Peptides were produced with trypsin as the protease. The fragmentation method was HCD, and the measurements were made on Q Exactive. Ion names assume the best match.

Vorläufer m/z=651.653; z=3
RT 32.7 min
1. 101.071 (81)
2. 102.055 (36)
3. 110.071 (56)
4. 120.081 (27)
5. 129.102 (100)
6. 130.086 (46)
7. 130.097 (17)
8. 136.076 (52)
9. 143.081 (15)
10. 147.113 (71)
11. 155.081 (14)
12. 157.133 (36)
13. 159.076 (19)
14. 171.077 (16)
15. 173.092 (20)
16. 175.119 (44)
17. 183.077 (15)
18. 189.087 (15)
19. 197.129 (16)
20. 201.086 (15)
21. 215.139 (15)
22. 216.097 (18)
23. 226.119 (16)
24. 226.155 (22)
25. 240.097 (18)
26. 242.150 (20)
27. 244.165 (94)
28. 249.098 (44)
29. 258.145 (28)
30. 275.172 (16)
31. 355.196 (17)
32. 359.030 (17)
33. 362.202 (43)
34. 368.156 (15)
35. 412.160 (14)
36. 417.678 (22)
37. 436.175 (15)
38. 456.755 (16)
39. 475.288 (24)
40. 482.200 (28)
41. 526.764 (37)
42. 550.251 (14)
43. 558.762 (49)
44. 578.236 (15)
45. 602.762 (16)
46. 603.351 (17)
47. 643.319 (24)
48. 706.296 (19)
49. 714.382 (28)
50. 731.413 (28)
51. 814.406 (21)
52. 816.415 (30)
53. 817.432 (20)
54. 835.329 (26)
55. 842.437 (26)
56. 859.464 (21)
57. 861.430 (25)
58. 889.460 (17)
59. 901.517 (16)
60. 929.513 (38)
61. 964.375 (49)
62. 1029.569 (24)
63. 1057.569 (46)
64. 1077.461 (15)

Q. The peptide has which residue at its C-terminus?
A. Lysine, K.

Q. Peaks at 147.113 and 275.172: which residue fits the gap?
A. The gap equals 128.059 and corresponds to glutamine (Q), which has a residue mass of 128.059.

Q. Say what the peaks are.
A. a1 (101.071) | Imm-E (102.055) | Imm-H (110.071) | y1-H2O (129.102) | y1-NH3 (130.086) | y1 (147.113) | y3-NH3²⁺ (173.092) | b2 (216.097) | y2-NH3 (258.145) | y2 (275.172) | y3 (362.202) | b7-H2O²⁺ (417.678) | y4 (475.288) | b8-H2O²⁺ (482.200) | b5-NH3 (578.236) | b10-H2O²⁺ (602.762) | y5 (603.351) | b6-NH3 (706.296) | y6-NH3 (714.382) | y6 (731.413) | b7-NH3 (835.329) | y7-NH3 (842.437) | y7 (859.464) | b8-NH3 (964.375) | b9-NH3 (1077.461)

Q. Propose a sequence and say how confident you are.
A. QSNQHQEELQQQLSQK (firm, 99%)

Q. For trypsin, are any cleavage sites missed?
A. Count: 0.

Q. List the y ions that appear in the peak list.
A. y1, y2, y3, y4, y5, y6 and y7.

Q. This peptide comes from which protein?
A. RE72291p (GM130, Q8IGK8), residues 248 to 263.

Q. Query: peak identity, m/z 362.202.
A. The m/z 362.202 peak is y3, meaning the last 3 residues (SQK), charge 1+.